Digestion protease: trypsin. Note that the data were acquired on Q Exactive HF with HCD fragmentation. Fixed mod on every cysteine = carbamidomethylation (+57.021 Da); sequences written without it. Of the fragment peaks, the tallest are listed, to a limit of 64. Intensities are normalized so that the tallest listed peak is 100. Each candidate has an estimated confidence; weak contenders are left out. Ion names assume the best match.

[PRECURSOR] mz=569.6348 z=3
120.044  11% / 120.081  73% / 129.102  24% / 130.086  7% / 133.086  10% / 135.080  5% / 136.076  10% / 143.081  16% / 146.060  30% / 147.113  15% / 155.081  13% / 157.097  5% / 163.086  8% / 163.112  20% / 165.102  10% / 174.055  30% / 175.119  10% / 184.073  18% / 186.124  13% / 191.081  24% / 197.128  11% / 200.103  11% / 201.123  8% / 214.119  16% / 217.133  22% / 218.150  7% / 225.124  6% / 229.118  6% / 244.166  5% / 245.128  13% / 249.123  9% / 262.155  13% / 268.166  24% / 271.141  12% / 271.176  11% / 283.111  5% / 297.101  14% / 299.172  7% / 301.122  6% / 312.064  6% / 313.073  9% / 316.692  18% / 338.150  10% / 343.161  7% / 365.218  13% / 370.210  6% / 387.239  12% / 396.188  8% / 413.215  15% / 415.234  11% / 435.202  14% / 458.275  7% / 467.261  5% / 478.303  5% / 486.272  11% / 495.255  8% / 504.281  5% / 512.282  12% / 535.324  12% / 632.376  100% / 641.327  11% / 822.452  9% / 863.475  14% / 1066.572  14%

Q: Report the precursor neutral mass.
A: Neutral mass = 3 × (m/z − 1.00728) = 1705.883 Da.

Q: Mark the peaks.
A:
y_1 +K 147.11
y_2 +A 218.15
y_3 +F 365.22
y_4 +L 478.30
y_5 +G 535.32
y_5²⁺ 268.17
y_6 +P 632.38
y_6²⁺ 316.69
y_7 +W[+3.9949] 822.45
y_9 +PF 1066.57
b_2 +AA 143.08
b_3 +G 200.10
b_4 +V 299.17
b_5 +N 413.22
b_6 +V 512.28
b_7 +E 641.33
y_1-H2O 129.10
y_1-NH3 130.09
y_2-NH3 201.12
b_5-NH3 396.19
b_6-NH3 495.26
a_4 271.18
internal-PG 155.08
internal-GV 157.10
internal-VN-CO 186.12
internal-VN 214.12
internal-PF-CO 217.13
internal-VE 229.12
internal-PF 245.13
internal-GVN 271.14
internal-FW[+3.9949] 338.15
internal-NVE 343.16
internal-GVNV 370.21
internal-PGLF 415.23
internal-PFW[+3.9949] 435.20
internal-PGLFA 486.27
immonium F 120.08

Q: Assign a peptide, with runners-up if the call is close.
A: AAGVNVEPFW[+3.9949]PGLFAK
How sure: probable

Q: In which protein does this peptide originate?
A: Large ribosomal subunit protein P1 (RPLP1, P05386), residues 34 to 49.